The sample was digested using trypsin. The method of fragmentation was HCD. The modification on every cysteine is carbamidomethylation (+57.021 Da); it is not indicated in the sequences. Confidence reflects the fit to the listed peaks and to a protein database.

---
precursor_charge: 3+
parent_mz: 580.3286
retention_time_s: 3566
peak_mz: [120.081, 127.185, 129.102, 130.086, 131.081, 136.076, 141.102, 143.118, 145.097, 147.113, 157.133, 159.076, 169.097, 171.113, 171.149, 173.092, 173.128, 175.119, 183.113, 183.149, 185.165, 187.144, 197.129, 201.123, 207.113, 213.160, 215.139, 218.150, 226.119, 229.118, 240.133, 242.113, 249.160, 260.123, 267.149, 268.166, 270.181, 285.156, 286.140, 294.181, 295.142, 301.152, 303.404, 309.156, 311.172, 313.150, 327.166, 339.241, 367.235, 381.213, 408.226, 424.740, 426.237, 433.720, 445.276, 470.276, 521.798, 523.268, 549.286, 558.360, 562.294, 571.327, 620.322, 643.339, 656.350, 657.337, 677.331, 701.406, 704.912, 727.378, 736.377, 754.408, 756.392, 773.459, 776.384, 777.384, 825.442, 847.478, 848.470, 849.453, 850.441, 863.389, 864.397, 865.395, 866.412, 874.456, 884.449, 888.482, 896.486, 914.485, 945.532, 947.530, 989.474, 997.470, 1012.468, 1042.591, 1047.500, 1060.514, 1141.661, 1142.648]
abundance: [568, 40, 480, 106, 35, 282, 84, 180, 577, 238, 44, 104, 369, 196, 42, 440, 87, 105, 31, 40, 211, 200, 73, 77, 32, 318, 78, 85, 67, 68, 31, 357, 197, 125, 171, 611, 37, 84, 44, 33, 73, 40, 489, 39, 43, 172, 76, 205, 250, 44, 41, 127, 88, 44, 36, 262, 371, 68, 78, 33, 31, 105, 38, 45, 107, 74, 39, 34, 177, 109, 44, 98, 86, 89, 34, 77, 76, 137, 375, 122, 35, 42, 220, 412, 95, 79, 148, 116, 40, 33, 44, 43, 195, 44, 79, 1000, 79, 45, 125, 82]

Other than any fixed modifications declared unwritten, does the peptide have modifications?
Nope.

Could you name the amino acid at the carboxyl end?
K = lysine.

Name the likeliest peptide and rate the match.
TASAPAVVPSGDKIGVAAK, probability 0.99

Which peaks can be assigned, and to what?
147.113 -> y1; 218.150 -> y2; 145.097 -> y3²⁺; 445.276 -> y5; 558.360 -> y6; 945.532 -> y10; 1042.591 -> y11; 521.798 -> y11²⁺; 1141.661 -> y12; 571.327 -> y12²⁺; 704.912 -> y15²⁺; 173.092 -> b2; 260.123 -> b3; 129.102 -> y1-H2O; 130.086 -> y1-NH3; 201.123 -> y2-NH3; 242.113 -> b3-H2O; 313.150 -> b4-H2O; 240.133 -> internal APA; 268.166 -> internal PAV; 270.181 -> internal AVV; 301.152 -> internal GDK; 327.166 -> internal ASAP; 367.235 -> internal PAVV

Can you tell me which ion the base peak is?
m/z: 1042.591 | Ion: y11 | Description: the last 11 residues (PSGDKIGVAAK), charge 1+

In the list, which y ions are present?
y1, y2, y3, y5, y6, y10, y11, y12 and y15.

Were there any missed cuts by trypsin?
The chain stayed uncut after K13, which makes 1.